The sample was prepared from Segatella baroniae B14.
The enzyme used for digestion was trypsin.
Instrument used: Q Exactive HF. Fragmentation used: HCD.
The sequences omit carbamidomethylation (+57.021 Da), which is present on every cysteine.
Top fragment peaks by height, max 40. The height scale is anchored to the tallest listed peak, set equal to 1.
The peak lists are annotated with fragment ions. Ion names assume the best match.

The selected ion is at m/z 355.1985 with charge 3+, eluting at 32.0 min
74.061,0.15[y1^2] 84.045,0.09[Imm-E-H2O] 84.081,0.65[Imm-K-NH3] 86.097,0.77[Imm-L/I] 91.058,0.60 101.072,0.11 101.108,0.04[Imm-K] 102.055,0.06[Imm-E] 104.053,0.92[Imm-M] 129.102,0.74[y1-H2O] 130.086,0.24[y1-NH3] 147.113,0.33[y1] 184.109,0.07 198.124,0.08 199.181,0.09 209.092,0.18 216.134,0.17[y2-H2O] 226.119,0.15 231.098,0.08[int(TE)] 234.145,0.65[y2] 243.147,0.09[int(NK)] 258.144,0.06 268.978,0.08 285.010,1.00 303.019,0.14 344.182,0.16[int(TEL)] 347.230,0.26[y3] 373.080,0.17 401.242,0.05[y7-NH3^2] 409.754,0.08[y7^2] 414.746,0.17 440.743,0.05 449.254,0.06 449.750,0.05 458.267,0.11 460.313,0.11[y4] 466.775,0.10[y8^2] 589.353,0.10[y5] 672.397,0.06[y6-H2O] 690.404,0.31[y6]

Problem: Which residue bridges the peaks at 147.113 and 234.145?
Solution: For a gap of 87.032, the match is serine (S), with residue mass 87.032.

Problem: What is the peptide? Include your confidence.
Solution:
- MNKTELISK | 0.99